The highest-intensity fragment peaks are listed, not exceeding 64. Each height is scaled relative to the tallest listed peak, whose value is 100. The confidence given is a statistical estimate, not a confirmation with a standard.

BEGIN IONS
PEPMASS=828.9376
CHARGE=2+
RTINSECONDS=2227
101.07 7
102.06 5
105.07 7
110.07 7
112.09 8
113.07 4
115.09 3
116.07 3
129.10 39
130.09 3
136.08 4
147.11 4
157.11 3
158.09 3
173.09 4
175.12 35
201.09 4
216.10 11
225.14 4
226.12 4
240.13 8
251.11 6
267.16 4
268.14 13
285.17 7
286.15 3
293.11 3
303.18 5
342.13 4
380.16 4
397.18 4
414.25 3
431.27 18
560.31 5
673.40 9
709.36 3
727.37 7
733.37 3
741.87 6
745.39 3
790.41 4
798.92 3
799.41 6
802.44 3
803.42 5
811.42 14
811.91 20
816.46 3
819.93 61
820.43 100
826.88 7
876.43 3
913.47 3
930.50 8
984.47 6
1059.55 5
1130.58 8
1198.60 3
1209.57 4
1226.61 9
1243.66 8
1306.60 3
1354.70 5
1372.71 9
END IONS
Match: QRELAEQELEKQR
Posterior probability: 99%
Modified residues: none
Calculated mass: 1655.8591 Da
Precursor mass error: +0.9 ppm
Organism: Homo sapiens
Measured neutral mass: 1655.861 Da
What each peak is:
mz,ion
101.07,a1
102.06,immonium E
112.09,immonium R-NH3
157.11,y1-H2O
158.09,y1-NH3
173.09,int(AE-CO)
175.12,y1
201.09,int(AE)
267.16,b2-H2O
268.14,b2-NH3
285.17,b2
286.15,y2-NH3
303.18,y2
397.18,b3-NH3
414.25,y3-NH3
431.27,y3
560.31,y4
673.40,y5
709.36,b6-H2O
727.37,b6
733.37,b12-NH3++
741.87,b12++
802.44,y6
819.93,precursor-H2O++
820.43,precursor-NH3++
913.47,y7-NH3
930.50,y7
984.47,b8
1059.55,y8
1130.58,y9
1209.57,b10-NH3
1226.61,b10
1243.66,y10
1354.70,b11
1372.71,y11

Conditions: The sample was sourced from Homo sapiens. Proteolytic enzyme: trypsin. Precursors were fragmented using HCD.